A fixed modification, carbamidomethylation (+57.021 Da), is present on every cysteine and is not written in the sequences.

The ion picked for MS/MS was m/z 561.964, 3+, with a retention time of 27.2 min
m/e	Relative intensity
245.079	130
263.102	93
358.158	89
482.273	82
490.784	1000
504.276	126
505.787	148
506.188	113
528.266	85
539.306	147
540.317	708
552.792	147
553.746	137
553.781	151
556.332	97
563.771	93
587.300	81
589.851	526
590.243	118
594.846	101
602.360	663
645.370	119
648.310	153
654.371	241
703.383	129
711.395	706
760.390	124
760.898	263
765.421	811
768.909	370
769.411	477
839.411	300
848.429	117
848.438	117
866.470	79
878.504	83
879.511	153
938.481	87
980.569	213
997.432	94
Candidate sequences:
* FDNEVVPVEVPQRR	very high
Modifications: none
Calculated mass: 1682.8740 Da
Matched intensity: 53%
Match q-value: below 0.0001
Order not fixed by the main ion series: P7-V10, P11-R14
Explained peaks: 263.102 [b2]; 482.273 [y8-NH3²⁺]; 490.784 [y8²⁺]; 506.188 [b4]; 539.306 [y4-NH3]; 540.317 [y9²⁺]; 556.332 [y4]; 589.851 [y10²⁺]; 645.370 [y11-H2O²⁺]; 654.371 [y11²⁺]; 711.395 [y12²⁺]; 760.390 [y13-NH3²⁺]; 768.909 [y13²⁺]; 769.411 [y13²⁺ isotope]; 980.569 [y8]

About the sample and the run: This one is from Flavobacterium sp. F52. Conditions of this sample: strain: DSM2064 (UW101); material: whole cells; medium: minimal A medium with xyloglucan. Protein cleavage by trypsin. Instrument of acquisition: Orbitrap Fusion.